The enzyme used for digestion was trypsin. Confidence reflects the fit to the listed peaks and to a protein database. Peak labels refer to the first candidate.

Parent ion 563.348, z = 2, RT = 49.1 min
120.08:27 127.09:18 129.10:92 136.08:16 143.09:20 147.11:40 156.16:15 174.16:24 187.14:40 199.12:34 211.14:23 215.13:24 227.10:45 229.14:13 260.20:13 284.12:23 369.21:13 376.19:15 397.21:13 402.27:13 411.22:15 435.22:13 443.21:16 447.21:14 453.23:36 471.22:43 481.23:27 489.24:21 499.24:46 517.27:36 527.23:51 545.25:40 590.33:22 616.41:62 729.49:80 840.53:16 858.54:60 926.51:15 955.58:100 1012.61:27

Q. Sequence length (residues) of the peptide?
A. Number of residues: 11.

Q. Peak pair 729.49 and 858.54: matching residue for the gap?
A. The observed gap, 129.05, agrees with the residue mass of glutamate (E), 129.04.

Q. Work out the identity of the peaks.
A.
260.20: y(2)
402.27: y(4)
616.41: y(6)
729.49: y(7)
858.54: y(8)
955.58: y(9)
1012.61: y(10)
397.21: b(4)
129.10: y(1)-H2O
840.53: y(8)-H2O
369.21: a(4)
284.12: int(GPE)

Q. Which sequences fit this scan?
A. LGPEITLAALK (99%)

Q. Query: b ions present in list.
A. b4.